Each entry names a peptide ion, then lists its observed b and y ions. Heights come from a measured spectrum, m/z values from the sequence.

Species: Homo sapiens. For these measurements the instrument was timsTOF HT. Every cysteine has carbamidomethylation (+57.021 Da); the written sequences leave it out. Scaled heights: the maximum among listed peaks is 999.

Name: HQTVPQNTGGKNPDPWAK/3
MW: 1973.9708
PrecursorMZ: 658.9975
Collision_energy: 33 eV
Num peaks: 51
218.150 53 y2+
266.125 232 b2+
282.150 34 b5++
346.180 42 b6++
357.184 34 y6++
367.172 170 b3+
403.201 76 b7++
404.229 132 y3+
414.206 51 y7++
453.725 126 b8++
466.241 527 b4+
478.253 53 y8++
482.236 46 b9++
501.282 999 y4+
506.764 48 y9++
510.747 65 b10++
535.275 100 y10++
563.294 72 b5+
574.794 30 b11++
585.799 131 y11++
616.309 64 y5+
631.815 196 b12++
642.820 104 y12++
680.342 72 b13++
691.352 156 b6+
706.849 72 y13++
713.362 419 y6+
737.855 543 b14++
755.376 450 y14++
786.382 37 b15++
804.910 71 y15++
805.395 138 b7+
827.405 313 y7+
855.434 154 y16++
879.421 19 b16++
906.443 15 b8+
914.940 85 b17++
919.463 104 y17++
955.500 30 y8+
963.464 50 b9+
1012.521 74 y9+
1020.486 84 b10+
1069.542 130 y10+
1148.581 72 b11+
1170.590 63 y11+
1262.624 36 b12+
1284.633 23 y12+
1412.692 23 y13+
1474.703 16 b14+
1509.745 34 y14+
1608.813 22 y15+

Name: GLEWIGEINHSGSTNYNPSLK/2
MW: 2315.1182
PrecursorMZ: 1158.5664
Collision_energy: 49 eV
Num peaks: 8
444.282 999 y4+
558.325 639 y5+
599.319 304 b5+
785.383 352 b7+
898.467 567 b8+
1023.511 264 y9+
1149.569 512 b10+
1167.564 344 y11+

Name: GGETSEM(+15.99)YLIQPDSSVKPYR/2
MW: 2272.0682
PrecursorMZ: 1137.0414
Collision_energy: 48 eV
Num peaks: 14
435.235 999 y3+
561.215 302 b6+
662.398 396 y5+
708.250 283 b7+
749.430 584 y6+
836.462 292 y7+
871.314 575 b8+
951.489 273 y8+
984.398 330 b9+
1048.542 415 y9+
1097.482 396 b10+
1176.601 528 y10+
1225.541 735 b11+
1289.685 509 y11+

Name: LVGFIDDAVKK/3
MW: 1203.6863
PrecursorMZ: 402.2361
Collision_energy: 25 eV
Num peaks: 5
374.276 686 y3+
445.313 999 y4+
560.340 790 y5+
675.367 760 y6+
992.541 641 y9+

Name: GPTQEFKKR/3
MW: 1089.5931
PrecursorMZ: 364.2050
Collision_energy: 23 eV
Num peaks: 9
289.692 534 y4++
303.214 611 y2+
418.243 548 y6++
431.309 368 y3+
468.767 472 y7++
578.377 999 y4+
707.420 791 y5+
835.478 416 y6+
936.526 375 y7+

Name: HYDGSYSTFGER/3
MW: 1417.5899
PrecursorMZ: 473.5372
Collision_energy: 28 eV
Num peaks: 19
280.609 143 b5++
301.130 186 b2+
304.162 154 y2+
305.153 155 y5++
361.183 454 y3+
405.656 96 b7++
416.156 137 b3+
456.180 80 b8++
473.178 324 b4+
502.228 79 y9++
508.251 522 y4+
558.225 90 b10++
560.210 567 b5+
609.299 757 y5+
696.331 999 y6+
723.273 207 b6+
810.305 68 b7+
859.394 114 y7+
911.353 80 b8+